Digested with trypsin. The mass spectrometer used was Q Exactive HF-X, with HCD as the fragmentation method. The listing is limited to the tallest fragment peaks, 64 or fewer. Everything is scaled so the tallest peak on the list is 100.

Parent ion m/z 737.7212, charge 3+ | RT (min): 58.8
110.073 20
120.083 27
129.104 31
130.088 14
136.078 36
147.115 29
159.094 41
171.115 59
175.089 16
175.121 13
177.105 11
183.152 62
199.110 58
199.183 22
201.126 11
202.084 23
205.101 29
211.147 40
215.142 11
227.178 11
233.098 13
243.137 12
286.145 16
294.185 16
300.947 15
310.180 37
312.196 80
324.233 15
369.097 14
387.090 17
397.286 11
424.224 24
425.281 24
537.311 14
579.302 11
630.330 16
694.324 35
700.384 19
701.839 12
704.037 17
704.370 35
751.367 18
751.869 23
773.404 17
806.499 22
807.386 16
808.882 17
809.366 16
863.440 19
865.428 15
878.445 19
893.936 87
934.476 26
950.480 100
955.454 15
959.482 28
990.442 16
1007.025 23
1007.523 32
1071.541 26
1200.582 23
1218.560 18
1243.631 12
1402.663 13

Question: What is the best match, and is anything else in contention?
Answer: TPILGLDVW(ox)EHAYYLNYK
Reliability: probable

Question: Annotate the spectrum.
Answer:
  110.07 imm(H)
  129.10 y1-18
  130.09 y1-17
  136.08 imm(Y)
  147.12 y1
  159.09 imm(W)
  171.12 a2
  183.15 int(PI-28)
  199.11 b2
  199.18 int(IL-28)
  211.15 int(PI)
  227.18 int(IL)
  286.15 int(GLD)
  294.19 b3-18
  310.18 y2
  312.20 b3
  324.23 int(PIL)
  397.29 a4
  424.22 y3
  425.28 b4
  537.31 y4
  630.33 b11-18^2
  701.84 y10^2
  704.04 y17^3
  704.37 y17^3 iso1
  751.37 y11^2
  751.87 y11^2 iso1
  808.88 y12^2
  863.44 y6
  865.43 y13^2
  893.94 y14^2
  934.48 y7
  950.48 y15^2
  1007.03 y16^2
  1007.52 y16^2 iso1
  1071.54 y8
  1200.58 y9
  1402.66 y10